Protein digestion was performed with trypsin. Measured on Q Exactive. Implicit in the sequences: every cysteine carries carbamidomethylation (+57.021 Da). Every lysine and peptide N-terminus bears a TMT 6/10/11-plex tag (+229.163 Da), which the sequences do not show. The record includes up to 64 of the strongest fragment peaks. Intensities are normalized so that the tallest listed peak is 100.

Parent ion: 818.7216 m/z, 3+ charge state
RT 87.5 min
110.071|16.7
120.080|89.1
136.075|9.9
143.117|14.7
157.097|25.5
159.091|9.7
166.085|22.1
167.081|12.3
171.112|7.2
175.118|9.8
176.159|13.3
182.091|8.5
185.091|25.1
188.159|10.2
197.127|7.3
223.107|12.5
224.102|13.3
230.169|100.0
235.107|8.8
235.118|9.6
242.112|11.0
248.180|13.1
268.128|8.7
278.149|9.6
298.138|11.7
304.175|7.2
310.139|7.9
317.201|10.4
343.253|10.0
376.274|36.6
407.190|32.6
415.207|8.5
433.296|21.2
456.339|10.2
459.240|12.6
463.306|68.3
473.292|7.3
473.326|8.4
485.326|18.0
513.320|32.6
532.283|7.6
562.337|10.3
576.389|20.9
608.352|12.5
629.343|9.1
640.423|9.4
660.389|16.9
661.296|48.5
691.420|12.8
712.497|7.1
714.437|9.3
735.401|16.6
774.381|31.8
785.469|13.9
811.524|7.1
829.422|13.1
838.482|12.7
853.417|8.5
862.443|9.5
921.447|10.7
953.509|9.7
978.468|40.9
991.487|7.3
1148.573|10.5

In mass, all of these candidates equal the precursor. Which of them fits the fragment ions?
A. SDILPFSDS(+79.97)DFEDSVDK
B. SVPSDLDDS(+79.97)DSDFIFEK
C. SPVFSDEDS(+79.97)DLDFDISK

Chosen: C (SPVFSDEDS(+79.97)DLDFDISK). Totals of matched b and y ions: 2 for A, 3 for B and 11 for C.

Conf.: fairly confident, 90%
Annotation:
376.274 → y1
463.306 → y2
576.389 → y3
691.420 → y4
838.482 → y5
953.509 → y6
317.201 → b1
513.320 → b3
660.389 → b4
862.443 → b6
991.487 → b7
485.326 → a3
120.080 → imm(F)
230.169 → intact tag